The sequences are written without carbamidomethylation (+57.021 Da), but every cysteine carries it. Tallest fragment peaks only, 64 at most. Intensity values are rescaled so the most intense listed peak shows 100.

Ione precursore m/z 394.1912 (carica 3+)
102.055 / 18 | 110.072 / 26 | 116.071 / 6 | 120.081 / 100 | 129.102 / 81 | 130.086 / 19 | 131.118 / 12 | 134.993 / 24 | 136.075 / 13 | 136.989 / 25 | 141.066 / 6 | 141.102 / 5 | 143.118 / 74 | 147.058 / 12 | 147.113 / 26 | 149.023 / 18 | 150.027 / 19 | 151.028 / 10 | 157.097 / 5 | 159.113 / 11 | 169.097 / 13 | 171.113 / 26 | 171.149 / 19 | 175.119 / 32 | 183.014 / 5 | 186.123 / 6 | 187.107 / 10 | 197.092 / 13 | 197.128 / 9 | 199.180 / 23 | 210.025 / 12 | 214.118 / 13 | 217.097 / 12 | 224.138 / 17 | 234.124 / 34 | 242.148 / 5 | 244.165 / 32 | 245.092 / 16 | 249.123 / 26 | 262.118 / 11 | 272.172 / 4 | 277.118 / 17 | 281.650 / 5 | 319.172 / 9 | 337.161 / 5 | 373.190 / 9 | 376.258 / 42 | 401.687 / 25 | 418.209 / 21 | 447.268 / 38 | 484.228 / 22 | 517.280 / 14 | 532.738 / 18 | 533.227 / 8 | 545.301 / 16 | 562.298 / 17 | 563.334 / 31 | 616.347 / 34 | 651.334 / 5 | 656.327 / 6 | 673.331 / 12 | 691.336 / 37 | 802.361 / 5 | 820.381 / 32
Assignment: no peptide assigned
Measured neutral mass: 1179.552 Da

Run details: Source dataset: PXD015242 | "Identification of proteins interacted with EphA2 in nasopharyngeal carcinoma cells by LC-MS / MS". Sample origin: Homo sapiens. Recorded for this sample: strain: 5-8F nasopharyngeal carcinoma cell line; material: cell lysate; health: nasopharyngeal carcinoma; extract: anti-EphA2 co-immunoprecipitate, SDS-PAGE in-gel tryptic digest. Proteins were proteolysed with trypsin. The spectra come from Q Exactive, and fragmentation was by HCD.